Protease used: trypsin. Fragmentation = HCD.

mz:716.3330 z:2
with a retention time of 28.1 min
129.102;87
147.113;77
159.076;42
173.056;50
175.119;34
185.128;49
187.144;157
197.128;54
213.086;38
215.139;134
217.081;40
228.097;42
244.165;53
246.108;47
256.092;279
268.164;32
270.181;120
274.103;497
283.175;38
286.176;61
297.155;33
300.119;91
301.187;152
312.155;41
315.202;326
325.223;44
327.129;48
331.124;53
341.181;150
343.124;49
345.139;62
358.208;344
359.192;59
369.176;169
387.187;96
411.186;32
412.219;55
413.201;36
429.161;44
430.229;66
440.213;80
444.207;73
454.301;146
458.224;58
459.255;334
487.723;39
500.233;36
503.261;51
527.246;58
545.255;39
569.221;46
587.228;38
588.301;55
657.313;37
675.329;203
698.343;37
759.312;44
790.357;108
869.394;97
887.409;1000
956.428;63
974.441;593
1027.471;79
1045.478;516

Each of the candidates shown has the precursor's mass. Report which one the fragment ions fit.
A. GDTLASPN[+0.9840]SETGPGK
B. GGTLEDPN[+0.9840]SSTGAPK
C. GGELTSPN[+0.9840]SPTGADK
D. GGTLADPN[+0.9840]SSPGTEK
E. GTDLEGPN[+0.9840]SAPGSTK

Selected: A, GDTLASPN[+0.9840]SETGPGK. Matched b and y ions stand at 17 for A, 6 for B, 10 for C, 1 for D and 5 for E.

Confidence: near certain
Peak assignments:
129.10 y(1)-18
147.11 y(1)
159.08 internal AS
173.06 b(2)
185.13 internal LA
187.14 internal TL-28
197.13 internal TL-18
213.09 internal PN[+0.9840]
215.14 internal TL
217.08 internal DT
246.11 a(3)
256.09 b(3)-18
268.16 internal TLA-18
274.10 b(3)
283.18 y(3)-18
286.18 internal TLA
300.12 internal SPN[+0.9840]
301.19 y(3)
341.18 y(4)-17
358.21 y(4)
359.19 a(4)
369.18 b(4)-18
387.19 b(4)
429.16 internal PN[+0.9840]SE
430.23 a(5)
440.21 b(5)-18
444.21 y(9)^2+
458.22 b(5)
459.26 y(5)
487.72 y(10)^2+
527.25 b(6)-18
545.26 b(6)
587.23 internal PN[+0.9840]SETG
588.30 y(6)
657.31 y(7)-18
675.33 y(7)
790.36 y(8)
869.39 y(9)-18
887.41 y(9)
956.43 y(10)-18
974.44 y(10)
1027.47 y(11)-18
1045.48 y(11)